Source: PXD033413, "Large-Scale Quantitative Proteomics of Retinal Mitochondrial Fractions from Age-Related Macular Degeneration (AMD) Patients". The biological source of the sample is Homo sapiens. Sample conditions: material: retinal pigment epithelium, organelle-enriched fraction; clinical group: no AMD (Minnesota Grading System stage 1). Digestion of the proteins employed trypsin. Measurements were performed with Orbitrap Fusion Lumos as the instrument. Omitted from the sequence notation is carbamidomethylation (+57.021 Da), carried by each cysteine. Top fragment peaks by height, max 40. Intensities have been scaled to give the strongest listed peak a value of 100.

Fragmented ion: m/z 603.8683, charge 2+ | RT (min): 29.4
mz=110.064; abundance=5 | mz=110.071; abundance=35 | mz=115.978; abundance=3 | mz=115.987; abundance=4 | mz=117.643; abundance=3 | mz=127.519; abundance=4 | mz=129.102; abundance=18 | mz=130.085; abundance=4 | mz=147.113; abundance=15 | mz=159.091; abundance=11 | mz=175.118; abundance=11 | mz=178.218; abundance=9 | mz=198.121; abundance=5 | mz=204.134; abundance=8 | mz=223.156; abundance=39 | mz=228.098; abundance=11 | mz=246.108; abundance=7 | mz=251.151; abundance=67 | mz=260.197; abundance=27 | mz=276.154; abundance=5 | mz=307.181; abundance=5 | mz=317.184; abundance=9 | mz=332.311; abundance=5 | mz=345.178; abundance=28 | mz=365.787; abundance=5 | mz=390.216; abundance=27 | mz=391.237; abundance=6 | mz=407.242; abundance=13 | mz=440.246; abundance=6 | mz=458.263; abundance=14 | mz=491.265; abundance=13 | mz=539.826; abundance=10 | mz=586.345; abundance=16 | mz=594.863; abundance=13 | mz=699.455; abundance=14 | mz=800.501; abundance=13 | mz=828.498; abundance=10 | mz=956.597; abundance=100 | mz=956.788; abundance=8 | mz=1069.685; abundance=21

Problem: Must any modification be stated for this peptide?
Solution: No, nothing to report.

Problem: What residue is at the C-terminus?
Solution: The residue is lysine (K).

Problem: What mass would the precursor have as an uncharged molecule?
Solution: Subtract 1.00728 from the m/z and multiply the result by 2: 1205.722 Da.

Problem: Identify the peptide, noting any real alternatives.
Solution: HLGVTPSVIRK
Estimated confidence: secure
Other contenders: none found

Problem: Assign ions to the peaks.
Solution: 956.597 -> y9 | 251.151 -> b2 | 223.156 -> a2 | 110.071 -> immonium H | 1069.685 -> y10 | 129.102 -> y1-H2O | 147.113 -> y1 | 699.455 -> y6 | 407.242 -> b4 | 800.501 -> y7 | 594.863 -> parent-H2O++ | 130.085 -> y1-NH3

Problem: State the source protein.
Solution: Tripeptidyl-peptidase 1 (TPP1, O14773), residues 197 to 207.

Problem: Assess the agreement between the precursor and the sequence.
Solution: Compared with the calculated m/z (603.8695), the error amounts to -2.0 ppm.